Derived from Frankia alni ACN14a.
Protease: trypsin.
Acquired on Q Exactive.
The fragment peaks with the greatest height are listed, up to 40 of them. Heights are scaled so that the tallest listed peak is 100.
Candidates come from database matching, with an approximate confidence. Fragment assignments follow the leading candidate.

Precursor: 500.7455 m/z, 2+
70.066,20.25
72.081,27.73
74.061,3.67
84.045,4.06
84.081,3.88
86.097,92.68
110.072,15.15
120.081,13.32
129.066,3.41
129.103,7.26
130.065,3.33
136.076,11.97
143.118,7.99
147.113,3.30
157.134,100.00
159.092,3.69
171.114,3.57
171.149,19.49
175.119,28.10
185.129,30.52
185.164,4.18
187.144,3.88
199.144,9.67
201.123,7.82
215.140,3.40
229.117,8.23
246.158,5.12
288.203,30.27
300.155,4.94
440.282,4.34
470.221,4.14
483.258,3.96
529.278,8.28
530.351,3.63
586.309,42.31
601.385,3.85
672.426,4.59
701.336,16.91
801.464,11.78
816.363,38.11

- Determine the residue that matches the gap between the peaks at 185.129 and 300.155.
  Observed 115.026, residue mass 115.027, matched to aspartate (D).

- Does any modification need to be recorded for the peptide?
  No reportable modification.

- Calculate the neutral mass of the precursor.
  Mass (neutral) 999.476 Da, computed as (m/z − 1.00728) × 2.

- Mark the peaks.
  175.119: y1 +R
246.158: y2 +A
586.309: y5 +GPW
701.336: y6 +D
816.363: y7 +D
185.129: b2 +AL
300.155: b3 +D
157.134: a2
201.123: int LD-CO
229.117: int LD
70.066: P immonium
86.097: L/I immonium
159.092: W immonium

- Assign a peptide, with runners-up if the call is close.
  ALDDGPWAR (99%)